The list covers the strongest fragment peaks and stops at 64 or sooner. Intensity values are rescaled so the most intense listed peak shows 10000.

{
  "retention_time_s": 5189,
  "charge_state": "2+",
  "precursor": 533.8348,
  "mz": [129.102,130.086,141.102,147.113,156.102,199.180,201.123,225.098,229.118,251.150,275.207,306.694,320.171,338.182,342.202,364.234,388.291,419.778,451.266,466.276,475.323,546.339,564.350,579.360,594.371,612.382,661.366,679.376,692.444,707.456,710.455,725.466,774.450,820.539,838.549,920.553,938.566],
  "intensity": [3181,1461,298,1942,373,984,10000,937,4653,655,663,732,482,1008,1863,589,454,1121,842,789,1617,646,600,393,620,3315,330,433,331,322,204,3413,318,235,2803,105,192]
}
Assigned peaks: 129.102 (y1-H2O) | 130.086 (y1-NH3) | 147.113 (y1) | 201.123 (a2) | 225.098 (int. HS) | 229.118 (b2) | 251.150 (int. IH) | 275.207 (y2) | 306.694 (y5++) | 320.171 (int. IHS-H2O) | 338.182 (int. IHS) | 342.202 (b3) | 364.234 (int. IIH) | 388.291 (y3) | 419.778 (y7++) | 451.266 (int. IIHS) | 466.276 (int. HSLK) | 475.323 (y4) | 594.371 (y5-H2O) | 612.382 (y5) | 661.366 (b6-H2O) | 679.376 (b6) | 707.456 (y6-H2O) | 725.466 (y6) | 774.450 (b7-H2O) | 820.539 (y7-H2O) | 838.549 (y7) | 920.553 (b8)
Candidate: DIIIHSLKK
Chance of being right: 99%
Mods: none | Formula: C49H87N13O13 | Theoretical neutral mass: 1065.6546 Da | Error: +0.4 ppm | Bond coverage: 7 of 8 | From protein: X-ray repair cross-complementing protein 5 (XRCC5, P13010) | Location: 148-156 | Species: Homo sapiens | Measured neutral mass: 1065.655 Da | Specificity: one end was not made by the enzyme | Stretches of unproven order: D1-I2

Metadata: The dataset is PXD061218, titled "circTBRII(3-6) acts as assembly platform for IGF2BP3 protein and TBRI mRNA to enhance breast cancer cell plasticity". organism=Homo sapiens. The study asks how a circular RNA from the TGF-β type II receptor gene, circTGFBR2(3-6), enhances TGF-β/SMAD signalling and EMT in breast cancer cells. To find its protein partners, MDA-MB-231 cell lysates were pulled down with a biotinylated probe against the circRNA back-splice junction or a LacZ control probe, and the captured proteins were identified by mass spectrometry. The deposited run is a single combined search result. The sample: strain: MDA-MB-231; material: cell lysate; extract: RNA pull-down with biotinylated antisense probe, on-bead tryptic digest. Proteins were proteolysed with trypsin. Peptides were fragmented with HCD and the spectra were recorded on Orbitrap Exploris 480.